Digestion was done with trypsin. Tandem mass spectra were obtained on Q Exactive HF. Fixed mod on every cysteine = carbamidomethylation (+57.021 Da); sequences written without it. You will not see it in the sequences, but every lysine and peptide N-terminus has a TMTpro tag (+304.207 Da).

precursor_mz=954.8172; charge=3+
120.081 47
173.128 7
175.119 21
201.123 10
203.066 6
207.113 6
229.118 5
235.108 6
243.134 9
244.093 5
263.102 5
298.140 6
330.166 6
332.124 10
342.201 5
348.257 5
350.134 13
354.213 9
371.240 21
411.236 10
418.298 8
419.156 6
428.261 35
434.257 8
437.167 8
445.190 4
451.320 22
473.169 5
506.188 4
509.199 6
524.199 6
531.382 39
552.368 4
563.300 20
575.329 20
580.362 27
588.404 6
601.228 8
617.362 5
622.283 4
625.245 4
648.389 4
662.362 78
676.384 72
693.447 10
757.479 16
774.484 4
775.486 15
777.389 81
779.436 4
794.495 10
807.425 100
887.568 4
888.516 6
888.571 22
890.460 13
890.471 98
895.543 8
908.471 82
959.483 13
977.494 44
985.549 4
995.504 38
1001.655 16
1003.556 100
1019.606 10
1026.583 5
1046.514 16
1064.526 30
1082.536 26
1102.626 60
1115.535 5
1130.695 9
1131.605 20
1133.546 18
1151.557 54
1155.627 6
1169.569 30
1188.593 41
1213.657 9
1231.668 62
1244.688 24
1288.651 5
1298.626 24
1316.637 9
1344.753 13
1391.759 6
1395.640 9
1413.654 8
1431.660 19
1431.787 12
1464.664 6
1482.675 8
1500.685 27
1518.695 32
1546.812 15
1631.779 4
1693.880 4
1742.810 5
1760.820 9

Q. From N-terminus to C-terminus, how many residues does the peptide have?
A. It has 23 residues.

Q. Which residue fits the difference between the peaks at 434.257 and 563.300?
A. Taking the difference yields 129.043, in agreement with glutamate (E), residue mass 129.043.

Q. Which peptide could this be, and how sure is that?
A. EELMTSSSFDSLEVLLDSFGPVR [99%]

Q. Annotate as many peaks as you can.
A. immonium F at 120.081 | int SL-CO at 173.128 | y1 at 175.119 | int SL at 201.123 | int DS at 203.066 | int SF-CO at 207.113 | int EV at 229.118 | int SF at 235.108 | int EL at 243.134 | int FD at 263.102 | int SLE at 330.166 | int SFD-H2O at 332.124 | int LEV at 342.201 | int SFD at 350.134 | y3-NH3 at 354.213 | y3 at 371.240 | y4-NH3 at 411.236 | y4 at 428.261 | b1 at 434.257 | int SSFD at 437.167 | int DSLE at 445.190 | b2 at 563.300 | y5 at 575.329 | a3 at 648.389 | y6 at 662.362 | b3 at 676.384 | y7 at 777.389 | b4 at 807.425 | b5-H2O at 890.460 | y8 at 890.471 | b5 at 908.471 | b6-H2O at 977.494 | y9-H2O at 985.549 | b6 at 995.504 | y9 at 1003.556 | b7-H2O at 1064.526 | b7 at 1082.536 | y10 at 1102.626 | b8-H2O at 1151.557 | b8 at 1169.569 | y11-H2O at 1213.657 | y11 at 1231.668 | b9-H2O at 1298.626 | b9 at 1316.637 | y12 at 1344.753 | b10-H2O at 1413.654 | b10 at 1431.660 | y13 at 1431.787 | b11-H2O at 1500.685 | b11 at 1518.695 | y14 at 1546.812 | b12 at 1631.779 | y15 at 1693.880 | b13-H2O at 1742.810 | b13 at 1760.820